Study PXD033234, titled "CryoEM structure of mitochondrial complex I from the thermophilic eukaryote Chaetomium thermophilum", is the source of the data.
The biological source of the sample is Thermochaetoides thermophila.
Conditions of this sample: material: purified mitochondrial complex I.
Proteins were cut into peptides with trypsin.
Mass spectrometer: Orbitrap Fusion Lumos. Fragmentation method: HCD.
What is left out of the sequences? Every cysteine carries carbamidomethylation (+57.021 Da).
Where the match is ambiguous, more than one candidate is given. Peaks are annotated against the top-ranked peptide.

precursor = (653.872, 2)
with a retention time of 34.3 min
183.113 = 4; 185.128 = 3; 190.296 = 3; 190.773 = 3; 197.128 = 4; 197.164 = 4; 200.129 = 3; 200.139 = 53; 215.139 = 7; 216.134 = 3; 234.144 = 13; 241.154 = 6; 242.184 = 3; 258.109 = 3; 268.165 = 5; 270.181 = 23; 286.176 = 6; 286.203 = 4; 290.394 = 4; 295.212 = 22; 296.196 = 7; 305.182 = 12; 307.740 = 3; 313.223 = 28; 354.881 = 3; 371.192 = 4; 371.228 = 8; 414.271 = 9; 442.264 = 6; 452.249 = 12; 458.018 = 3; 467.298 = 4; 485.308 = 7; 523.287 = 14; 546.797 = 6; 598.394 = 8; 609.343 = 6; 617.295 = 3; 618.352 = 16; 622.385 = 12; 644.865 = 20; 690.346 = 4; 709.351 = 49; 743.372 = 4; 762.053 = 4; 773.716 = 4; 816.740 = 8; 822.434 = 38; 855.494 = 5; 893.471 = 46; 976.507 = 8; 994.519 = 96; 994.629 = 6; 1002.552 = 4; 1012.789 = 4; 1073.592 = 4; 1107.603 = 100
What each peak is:
y2 +SK	234.144
y3 +A	305.182
y4 +F	452.249
y5 +A	523.287
y7 +GE	709.351
y8 +L	822.434
y9 +A	893.471
y10 +T	994.519
y11 +L	1107.603
y12++ +K	618.352
b2 +AK	200.139
b3 +L	313.223
b4 +T	414.271
b5 +A	485.308
b6 +L	598.394
b9 +GEA	855.494
b10 +F	1002.552
b11 +A	1073.592
y2-H2O	216.134
y10-H2O	976.507
y12-H2O++	609.343
b2-NH3	183.113
b3-H2O	295.212
b3-NH3	296.196
b5-H2O	467.298
p-H2O++	644.865
internal AL	185.128
internal LT-H2O	197.128
internal LT	215.139
internal KL	242.184
internal GEA	258.109
internal LTA-H2O	268.165
internal LTA	286.176
internal ALGE	371.192
Suggested sequence: AKLTALGEAFASK
Posterior probability: 99%
PTMs: none
Molecular formula: C59H99N15O18
Matched intensity: 83%
Bonds covered: 10 of 12
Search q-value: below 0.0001
Source protein: Ysc84 actin-binding domain-containing protein (CTHT_0020290, G0S3A4)
Protein's organism: Chaetomium thermophilum
Measured neutral mass: 1305.729 Da
Order not fixed by the main ion series: G7-E8, S12-K13